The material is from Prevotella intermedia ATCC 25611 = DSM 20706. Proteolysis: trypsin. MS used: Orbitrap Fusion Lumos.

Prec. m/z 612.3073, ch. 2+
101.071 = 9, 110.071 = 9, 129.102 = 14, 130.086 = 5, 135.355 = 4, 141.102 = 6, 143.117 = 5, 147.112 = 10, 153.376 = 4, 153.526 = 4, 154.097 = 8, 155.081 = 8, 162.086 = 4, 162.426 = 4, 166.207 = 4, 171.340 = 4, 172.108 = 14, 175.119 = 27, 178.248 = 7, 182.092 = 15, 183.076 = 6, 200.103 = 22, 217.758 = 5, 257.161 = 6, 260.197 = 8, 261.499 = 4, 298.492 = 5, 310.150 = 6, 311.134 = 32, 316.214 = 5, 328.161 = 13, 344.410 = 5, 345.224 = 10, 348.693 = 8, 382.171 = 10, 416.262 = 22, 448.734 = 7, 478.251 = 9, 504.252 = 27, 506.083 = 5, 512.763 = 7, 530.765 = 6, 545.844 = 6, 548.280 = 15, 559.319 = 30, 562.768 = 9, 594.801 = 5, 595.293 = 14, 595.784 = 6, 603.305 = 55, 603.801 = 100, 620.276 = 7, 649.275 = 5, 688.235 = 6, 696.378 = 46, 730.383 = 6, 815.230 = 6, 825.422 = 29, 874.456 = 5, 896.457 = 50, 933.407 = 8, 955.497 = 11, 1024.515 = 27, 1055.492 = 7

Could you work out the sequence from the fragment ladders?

The neutral mass of the precursor (m/z 612.3073, 2+) is 1222.600 Da.

y series from the C-terminal end, starting value H2O + H+ (19.018):
y1 175.119: +156.101 = R
y3 345.224: +170.105 = tentatively A + V, or G + L/I, order unknown
y4 416.262: +71.038 = A
y5 559.319: +143.057 = E(+14.02)
y6 696.378: +137.059 = H
y7 825.422: +129.044 = E
y8 896.457: +71.035 = A
y9 1024.515: +128.058 = Q
Taking the last y ion from MH+ leaves 199.09 = tentatively A + Q, order unknown

b-ion series, N-terminus onward, starting at 1.007 (a proton):
b2 200.103: +199.096 = tentatively A + Q, order unknown
b3 328.161: +128.058 = Q

That gives <199.096>QAEHE(me)A<170.105>R; these steps do not settle the rest.

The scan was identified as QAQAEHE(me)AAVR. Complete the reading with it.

199.096 = QA (calculated 199.096)
170.105 = AV (calculated 170.106)
Whole peptide: calculated 1222.605 Da, measured 1222.600.

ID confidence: high
Peak labels:
a1 101.071
immonium H 110.071
a2 172.108
y1 175.119
b2-H2O 182.092
b2-NH3 183.076
b2 200.103
y2-NH3 257.161
b3-H2O 310.150
b3-NH3 311.134
b3 328.161
y3 345.224
y6^2 348.693
b4-NH3 382.171
y4 416.262
y8^2 448.734
y9-NH3^2 504.252
y9^2 512.763
y10^2 548.280
y5 559.319
precursor-H2O^2 603.305
precursor-NH3^2 603.801
y6 696.378
y7 825.422
y8 896.457
b9-NH3 933.407
y9 1024.515